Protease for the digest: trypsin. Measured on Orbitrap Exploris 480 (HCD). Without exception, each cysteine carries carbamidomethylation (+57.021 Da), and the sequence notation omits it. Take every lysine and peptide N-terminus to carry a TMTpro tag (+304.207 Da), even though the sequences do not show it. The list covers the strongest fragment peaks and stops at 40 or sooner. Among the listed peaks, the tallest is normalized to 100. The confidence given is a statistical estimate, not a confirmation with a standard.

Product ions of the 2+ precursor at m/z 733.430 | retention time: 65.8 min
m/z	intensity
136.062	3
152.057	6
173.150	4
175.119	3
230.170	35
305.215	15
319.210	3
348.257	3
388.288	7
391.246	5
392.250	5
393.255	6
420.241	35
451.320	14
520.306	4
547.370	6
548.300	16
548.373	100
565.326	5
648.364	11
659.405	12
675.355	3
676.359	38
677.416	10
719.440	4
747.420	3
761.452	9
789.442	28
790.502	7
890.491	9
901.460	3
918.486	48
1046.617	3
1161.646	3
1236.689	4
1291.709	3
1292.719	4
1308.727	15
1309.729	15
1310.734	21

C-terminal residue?
K, that is, lysine.

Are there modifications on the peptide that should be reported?
None.

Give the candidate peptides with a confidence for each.
* DQQLEPK | 0.99

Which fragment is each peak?
305.215,cleaved tag
392.250,a1
420.241,b1
451.320,y1
520.306,a2
548.300,b2
548.373,y2
648.364,a3
659.405,y3-H2O
676.359,b3
677.416,y3
761.452,a4
789.442,b4
790.502,y4
890.491,a5
901.460,b5-NH3
918.486,b5
1046.617,y6

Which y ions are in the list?
y1, y2, y3, y4 and y6.

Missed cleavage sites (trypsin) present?
No.

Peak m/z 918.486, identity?
m/z 918.486, ion b5, the first 5 residues (DQQLE), charge 1+.

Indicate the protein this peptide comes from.
Stromal membrane-associated protein 1 (SMAP1, Q8IYB5), residues 197 to 203.